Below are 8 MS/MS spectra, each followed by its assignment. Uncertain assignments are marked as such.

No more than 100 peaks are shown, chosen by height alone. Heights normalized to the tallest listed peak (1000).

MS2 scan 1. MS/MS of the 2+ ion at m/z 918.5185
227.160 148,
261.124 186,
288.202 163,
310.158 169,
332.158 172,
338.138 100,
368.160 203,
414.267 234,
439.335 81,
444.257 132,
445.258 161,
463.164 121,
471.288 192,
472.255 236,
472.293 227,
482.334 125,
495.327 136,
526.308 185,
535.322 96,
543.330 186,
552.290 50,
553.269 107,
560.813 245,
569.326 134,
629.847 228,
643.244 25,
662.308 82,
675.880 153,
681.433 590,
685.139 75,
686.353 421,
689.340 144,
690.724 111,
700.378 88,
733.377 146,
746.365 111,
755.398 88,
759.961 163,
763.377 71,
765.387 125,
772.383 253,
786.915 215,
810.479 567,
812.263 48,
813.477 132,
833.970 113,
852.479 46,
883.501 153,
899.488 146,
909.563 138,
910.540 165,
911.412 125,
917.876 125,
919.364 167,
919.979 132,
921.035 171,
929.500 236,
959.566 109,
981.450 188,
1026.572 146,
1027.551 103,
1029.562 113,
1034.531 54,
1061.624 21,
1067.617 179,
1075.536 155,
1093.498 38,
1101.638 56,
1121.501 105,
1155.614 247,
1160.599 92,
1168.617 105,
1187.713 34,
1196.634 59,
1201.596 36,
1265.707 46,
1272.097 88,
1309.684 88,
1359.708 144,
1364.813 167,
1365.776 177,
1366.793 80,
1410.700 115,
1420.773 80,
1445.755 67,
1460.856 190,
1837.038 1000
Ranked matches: unassigned

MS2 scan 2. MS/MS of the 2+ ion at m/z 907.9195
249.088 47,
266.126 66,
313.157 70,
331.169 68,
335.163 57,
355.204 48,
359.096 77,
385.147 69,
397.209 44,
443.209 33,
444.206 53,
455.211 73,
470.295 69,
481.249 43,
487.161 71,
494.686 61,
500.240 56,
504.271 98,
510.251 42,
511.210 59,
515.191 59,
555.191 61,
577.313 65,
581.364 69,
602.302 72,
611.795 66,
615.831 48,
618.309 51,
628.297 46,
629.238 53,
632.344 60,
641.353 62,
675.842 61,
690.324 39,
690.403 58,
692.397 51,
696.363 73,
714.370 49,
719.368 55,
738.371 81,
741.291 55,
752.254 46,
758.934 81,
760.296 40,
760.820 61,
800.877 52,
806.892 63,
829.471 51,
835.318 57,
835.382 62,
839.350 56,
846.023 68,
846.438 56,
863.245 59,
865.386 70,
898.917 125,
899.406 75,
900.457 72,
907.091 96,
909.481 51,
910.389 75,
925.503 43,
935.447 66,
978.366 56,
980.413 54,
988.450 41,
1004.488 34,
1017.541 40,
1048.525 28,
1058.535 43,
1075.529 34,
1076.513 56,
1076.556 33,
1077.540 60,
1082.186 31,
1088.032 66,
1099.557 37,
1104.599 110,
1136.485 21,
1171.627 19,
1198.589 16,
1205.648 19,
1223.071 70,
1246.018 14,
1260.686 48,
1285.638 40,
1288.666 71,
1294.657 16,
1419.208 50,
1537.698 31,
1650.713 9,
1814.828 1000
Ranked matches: {"M[+15.9949]E[-18.0106]QQNSFDFLTDITK": "30%"}
Assignments: parent (1814.828), parent-18^2 (898.917), parent-17^2 (899.406), y5 (577.313), b4 (515.191), y6 (690.403), b8 (978.366), b5 (629.238), y9 (1099.557), b14-18 (1650.713)

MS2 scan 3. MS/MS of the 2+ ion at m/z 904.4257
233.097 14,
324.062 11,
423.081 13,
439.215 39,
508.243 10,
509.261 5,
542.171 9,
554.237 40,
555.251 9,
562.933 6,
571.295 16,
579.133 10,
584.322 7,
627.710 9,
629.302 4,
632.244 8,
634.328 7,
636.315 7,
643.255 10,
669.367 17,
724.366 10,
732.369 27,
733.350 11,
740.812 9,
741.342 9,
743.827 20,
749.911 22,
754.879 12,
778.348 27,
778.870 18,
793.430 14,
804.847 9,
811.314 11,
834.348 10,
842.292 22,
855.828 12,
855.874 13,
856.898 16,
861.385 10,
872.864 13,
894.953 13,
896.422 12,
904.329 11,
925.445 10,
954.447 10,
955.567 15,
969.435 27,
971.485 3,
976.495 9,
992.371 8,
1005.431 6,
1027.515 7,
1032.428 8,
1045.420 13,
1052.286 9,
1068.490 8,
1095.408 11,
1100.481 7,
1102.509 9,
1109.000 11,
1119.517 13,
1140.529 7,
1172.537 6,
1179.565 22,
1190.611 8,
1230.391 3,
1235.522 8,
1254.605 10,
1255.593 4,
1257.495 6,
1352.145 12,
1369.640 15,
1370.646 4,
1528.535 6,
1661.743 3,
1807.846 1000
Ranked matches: {"TQDQRPQDVVSN[+0.9840]YEK": "65%"}
Assignments: parent (1807.846), y4 (554.237), y3 (439.215), b8 (969.435), y12^2 (732.369), y10 (1179.565), b12 (1369.640), y8 (954.447), b11 (1254.605), b9 (1068.490), b12+i (1370.646), b5 (629.302), b14 (1661.743)

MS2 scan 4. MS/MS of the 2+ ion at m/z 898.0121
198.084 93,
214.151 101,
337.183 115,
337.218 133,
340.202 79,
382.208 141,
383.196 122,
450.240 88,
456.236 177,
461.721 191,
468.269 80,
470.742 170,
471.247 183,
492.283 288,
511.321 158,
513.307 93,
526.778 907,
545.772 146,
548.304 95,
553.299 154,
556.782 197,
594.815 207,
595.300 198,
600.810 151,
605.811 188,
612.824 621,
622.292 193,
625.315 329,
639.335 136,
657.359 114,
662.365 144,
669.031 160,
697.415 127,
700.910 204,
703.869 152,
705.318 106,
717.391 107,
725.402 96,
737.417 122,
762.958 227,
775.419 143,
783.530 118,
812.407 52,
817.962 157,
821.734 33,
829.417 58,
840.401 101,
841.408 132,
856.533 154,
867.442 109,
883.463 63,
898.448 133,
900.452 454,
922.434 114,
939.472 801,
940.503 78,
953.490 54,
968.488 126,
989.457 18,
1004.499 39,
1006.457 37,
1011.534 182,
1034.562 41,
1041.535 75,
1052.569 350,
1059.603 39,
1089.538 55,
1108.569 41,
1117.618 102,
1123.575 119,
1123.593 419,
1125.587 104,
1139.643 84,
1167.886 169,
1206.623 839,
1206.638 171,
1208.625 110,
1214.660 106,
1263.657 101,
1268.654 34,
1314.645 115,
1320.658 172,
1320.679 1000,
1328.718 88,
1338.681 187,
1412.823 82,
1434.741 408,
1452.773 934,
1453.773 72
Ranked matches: {"QLLHSC[+57.0215]TVIATNILLV": "45%"}
Assignments: b12-18 (1320.679), b9^2 (526.778), b11-18 (1206.623), b8 (939.472), b11^2 (612.824), b10 (1123.593), b13-17 (1434.741), b8-17^2 (461.721), b12 (1338.681), b10-18^2 (553.299), b7 (840.401), a7 (812.407)

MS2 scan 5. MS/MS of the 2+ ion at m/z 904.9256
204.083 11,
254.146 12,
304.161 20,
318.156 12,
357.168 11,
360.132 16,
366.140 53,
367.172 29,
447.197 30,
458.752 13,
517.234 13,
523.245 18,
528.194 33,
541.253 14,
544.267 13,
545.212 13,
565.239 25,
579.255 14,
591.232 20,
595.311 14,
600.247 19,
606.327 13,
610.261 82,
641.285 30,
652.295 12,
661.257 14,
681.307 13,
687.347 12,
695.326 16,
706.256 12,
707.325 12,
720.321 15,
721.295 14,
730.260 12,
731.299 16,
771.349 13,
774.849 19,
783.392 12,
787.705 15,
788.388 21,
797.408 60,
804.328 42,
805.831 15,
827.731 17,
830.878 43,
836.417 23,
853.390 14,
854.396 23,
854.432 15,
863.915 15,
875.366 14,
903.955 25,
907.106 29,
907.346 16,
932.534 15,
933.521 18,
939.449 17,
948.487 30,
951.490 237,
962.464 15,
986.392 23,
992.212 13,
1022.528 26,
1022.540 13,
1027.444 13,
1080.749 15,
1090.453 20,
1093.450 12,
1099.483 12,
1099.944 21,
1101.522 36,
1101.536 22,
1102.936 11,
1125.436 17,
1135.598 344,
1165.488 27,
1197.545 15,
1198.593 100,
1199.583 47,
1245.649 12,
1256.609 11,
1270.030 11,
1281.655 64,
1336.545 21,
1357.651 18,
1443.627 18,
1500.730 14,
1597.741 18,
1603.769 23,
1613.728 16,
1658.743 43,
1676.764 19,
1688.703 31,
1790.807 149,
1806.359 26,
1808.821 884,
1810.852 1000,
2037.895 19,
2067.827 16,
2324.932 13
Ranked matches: unidentified

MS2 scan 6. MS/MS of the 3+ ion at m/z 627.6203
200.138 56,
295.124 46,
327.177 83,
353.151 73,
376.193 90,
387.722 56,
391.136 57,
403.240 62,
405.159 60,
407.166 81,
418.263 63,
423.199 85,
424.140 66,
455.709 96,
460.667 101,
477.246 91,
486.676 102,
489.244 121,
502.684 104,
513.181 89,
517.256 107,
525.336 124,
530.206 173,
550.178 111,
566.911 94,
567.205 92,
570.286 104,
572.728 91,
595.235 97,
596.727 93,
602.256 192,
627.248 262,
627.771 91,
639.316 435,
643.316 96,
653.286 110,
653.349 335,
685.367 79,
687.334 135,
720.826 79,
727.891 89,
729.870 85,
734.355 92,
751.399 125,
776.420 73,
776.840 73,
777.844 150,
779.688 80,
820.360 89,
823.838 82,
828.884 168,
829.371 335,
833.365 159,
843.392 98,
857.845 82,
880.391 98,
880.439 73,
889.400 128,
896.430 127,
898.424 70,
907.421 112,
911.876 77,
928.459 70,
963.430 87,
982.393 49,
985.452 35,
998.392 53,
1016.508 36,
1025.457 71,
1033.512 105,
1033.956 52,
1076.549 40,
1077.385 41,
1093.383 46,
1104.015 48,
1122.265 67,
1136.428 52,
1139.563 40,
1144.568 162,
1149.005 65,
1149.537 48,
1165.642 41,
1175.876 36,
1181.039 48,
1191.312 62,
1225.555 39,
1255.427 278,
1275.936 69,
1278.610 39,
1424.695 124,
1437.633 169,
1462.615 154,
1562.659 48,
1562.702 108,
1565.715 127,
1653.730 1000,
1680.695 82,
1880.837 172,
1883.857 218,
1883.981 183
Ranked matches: {"NLTDC[+57.0215]PFHDQPHLMR": "99%"}
Assignments: y13 (1653.730), y10^2 (639.316), y5 (653.349), parent (1880.837), y11 (1437.633), b12 (1462.615), y7 (896.430), y8^2 (517.256), y8 (1033.512), y5^2 (327.177), y12^2 (776.840), int C[+57.0215]PF (405.159), a2 (200.138)

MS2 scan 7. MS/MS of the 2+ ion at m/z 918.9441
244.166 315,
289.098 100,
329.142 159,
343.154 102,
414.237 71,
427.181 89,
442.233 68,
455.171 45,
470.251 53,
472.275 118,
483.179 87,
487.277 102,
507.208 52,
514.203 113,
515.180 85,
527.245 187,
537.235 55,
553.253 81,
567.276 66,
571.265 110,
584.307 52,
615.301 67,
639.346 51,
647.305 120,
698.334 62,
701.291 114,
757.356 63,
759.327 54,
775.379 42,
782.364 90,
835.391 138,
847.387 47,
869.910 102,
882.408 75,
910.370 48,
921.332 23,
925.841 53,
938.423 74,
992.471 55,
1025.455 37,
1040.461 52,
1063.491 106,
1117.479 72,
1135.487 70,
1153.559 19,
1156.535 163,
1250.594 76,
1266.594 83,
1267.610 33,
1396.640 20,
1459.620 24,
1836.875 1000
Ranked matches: {"VDNLEINTYQC[+57.0215]KDPK": "85%"}
Assignments: parent (1836.875), y2 (244.166), b3 (329.142), y5 (647.305), b5 (571.265), y4 (487.277), y10 (1266.594), b5-18 (553.253), b8-17 (882.408), y7 (938.423), b4 (442.233), y6-18 (757.356), y11^2 (698.334), y4-17 (470.251), y6 (775.379)

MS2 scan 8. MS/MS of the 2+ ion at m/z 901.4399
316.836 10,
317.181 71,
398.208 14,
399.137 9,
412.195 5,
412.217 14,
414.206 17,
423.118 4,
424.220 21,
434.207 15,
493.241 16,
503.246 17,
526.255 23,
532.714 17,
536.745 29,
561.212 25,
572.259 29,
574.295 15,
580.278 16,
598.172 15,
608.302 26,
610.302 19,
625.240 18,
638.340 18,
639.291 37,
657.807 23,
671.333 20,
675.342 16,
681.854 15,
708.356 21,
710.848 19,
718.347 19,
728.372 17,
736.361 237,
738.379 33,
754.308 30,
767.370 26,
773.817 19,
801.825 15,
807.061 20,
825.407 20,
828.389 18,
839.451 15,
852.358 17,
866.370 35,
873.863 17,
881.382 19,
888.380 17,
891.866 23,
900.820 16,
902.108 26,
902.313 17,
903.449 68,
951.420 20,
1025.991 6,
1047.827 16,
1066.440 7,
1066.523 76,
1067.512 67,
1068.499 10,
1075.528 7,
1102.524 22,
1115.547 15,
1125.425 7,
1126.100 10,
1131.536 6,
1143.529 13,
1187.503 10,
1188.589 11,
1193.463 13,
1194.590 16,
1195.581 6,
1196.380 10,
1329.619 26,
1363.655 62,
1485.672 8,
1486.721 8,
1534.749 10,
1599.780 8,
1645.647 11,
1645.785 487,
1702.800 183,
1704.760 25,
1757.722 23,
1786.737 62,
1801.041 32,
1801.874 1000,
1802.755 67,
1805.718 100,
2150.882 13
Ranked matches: {"VGPP[+15.9949]GP[+15.9949]AGAP[+15.9949]GPAGPAGEP[+15.9949]GK": "30%"}
Assignments: parent (1801.874), y19 (1645.785), b9 (736.361), y20 (1702.800), y12 (1066.523), y3 (317.181), b7 (608.302), b5 (424.220), y7 (671.333), y17^2 (718.347), y5 (503.246), y14 (1194.590), int P[+15.9949]GPAGP (493.241), b14 (1131.536)

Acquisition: The material is from Mus musculus. The proteins underwent trypsin digestion. MS instrument: timsTOF Pro. Fragments with a clear isotope pattern were recalculated as singly charged ions.